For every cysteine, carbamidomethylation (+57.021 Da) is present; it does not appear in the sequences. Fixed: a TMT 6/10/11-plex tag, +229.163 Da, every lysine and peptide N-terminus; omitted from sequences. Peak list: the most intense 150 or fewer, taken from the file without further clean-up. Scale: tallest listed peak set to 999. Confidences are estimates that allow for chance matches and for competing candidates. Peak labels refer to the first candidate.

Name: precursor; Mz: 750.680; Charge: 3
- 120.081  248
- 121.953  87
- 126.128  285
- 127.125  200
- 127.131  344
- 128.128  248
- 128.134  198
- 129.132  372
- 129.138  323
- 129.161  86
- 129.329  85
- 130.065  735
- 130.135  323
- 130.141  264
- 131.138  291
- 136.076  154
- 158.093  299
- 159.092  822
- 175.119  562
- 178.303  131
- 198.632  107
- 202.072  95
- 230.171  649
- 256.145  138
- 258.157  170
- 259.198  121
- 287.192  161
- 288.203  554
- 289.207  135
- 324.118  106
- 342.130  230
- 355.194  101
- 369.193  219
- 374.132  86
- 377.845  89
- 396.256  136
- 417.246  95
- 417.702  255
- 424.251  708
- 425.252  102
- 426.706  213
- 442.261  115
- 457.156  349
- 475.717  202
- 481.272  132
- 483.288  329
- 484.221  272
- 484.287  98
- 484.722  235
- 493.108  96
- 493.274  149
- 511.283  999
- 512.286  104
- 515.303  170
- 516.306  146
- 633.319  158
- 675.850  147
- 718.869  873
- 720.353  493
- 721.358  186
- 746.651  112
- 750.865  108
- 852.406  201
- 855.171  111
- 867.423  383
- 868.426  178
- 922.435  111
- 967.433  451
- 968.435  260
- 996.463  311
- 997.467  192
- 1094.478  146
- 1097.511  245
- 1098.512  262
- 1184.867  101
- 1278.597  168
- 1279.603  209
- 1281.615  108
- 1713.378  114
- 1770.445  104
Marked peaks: 175.119 [y1 +R], 288.203 [y2 +I], 417.246 [y3 +E], 633.319 [y5 +SE], 720.353 [y6 +S], 867.423 [y7 +F], 996.463 [y8 +E], 1097.511 [y9 +T], 287.192 [b1 +G], 424.251 [b2 +H], 511.283 [b3 +S], 256.145 [b3++], 369.193 [b5++ +PE], 852.406 [b6 +D], 426.706 [b6++], 967.433 [b7 +D], 484.221 [b7++], 158.093 [y1-NH3], 493.274 [b3-H2O], 417.702 [b6-H2O++], 259.198 [a1], 396.256 [a2], 483.288 [a3], 324.118 [internal PED-H2O], 342.130 [internal PED], 457.156 [internal PEDD], 120.081 [imm. F], 159.092 [imm. W], 230.171 [tag ion], 126.128 [reporter], 127.125 [reporter], 127.131 [reporter], 128.128 [reporter], 128.134 [reporter], 129.132 [reporter], 129.138 [reporter], 130.135 [reporter], 130.141 [reporter], 131.138 [reporter], 289.207 [y2 isotope], 425.252 [b2 isotope], 484.287 [a3 isotope], 484.722 [b7++ isotope], 512.286 [b3 isotope], 721.358 [y6 isotope], 868.426 [y7 isotope], 968.435 [b7 isotope], 997.467 [y8 isotope], 1098.512 [y9 isotope]
Proposed peptide: GHSPEDDWTEFSSEEIR
Confidence: very high
Modified residues: only the fixed ones
Explained intensity: 74%
Protein's organism: Mus musculus

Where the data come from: The biological material was derived from Mus musculus. Experimental condition: material: spinal cord, Triton X-100 insoluble fraction; extract: 0.5% Triton X-100 insoluble fraction. The enzyme used for digestion was trypsin. MS instrument: Orbitrap Fusion Lumos.